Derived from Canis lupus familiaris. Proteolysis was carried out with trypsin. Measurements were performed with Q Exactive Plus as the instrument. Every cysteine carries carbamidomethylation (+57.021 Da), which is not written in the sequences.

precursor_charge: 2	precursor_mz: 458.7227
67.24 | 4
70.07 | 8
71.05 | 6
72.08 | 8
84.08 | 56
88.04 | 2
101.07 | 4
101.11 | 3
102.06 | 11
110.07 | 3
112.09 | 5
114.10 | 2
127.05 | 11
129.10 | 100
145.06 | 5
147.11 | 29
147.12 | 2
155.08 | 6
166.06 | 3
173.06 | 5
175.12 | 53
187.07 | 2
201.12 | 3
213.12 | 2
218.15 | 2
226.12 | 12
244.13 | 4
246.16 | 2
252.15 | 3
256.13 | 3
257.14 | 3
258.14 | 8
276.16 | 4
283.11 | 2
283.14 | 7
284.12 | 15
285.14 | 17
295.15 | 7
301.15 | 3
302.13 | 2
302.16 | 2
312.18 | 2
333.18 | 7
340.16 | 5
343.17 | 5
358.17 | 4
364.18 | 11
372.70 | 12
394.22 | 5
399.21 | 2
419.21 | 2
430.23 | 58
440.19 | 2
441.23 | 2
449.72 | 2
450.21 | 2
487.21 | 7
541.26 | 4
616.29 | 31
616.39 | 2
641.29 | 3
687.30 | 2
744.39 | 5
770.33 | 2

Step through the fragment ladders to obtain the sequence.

From precursor m/z 458.7227 and charge 2+, the neutral mass comes to 915.431 Da.

y ions read from the C-terminal end; the starting point is water plus a proton (19.018):
y1 147.11: +128.09 = K
y2 276.16: +129.05 = E
y3 333.18: +57.02 = G
y4 430.23: +97.05 = P
y(n) 616.29: +186.06 = possibly W, or A + D, or E + G
y(n) 744.39: +128.10 = K
Intact peptide (MH+) less the final y ion: 172.05 = possibly D + G

b series read N-terminus first; origin at a proton (1.007):
b2 173.06: +172.05 = possibly D + G
b3 301.15: +128.09 = K
b4 358.17: +57.02 = G
b5 487.21: +129.04 = E
b7 641.29: +154.08 = possibly G + P
b8 770.33: +129.04 = E
What is left from the last b ion to MH+ less water: 128.10 = K

So far the sequence reads [gap 172.05]KGEPGEK, with masses in place of the unread parts.

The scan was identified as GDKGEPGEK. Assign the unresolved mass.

GD accounts for the 172.05 gap (calc. 172.048).
The peptide's calculated mass is 915.430 Da.

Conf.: 99%
Marked peaks:
y1-H2O: 129.10
y4: 430.23
Imm-K-NH3: 84.08
y6: 616.29
y1: 147.11
b3-NH3: 284.12
y7(2+): 372.70
Imm-E: 102.06
y7-NH3(2+): 364.18
Imm-P: 70.07
y2-H2O: 258.14
y3: 333.18
b3-H2O: 283.14
b5: 487.21
b2: 173.06
a2: 145.06
y7: 744.39
b4-H2O: 340.16
y2: 276.16
y5-H2O: 541.26
b4: 358.17
Imm-K: 101.11
b7: 641.29
b3: 301.15
precursor-NH3(2+): 450.21
b8: 770.33
Imm-D: 88.04
precursor-H2O(2+): 449.72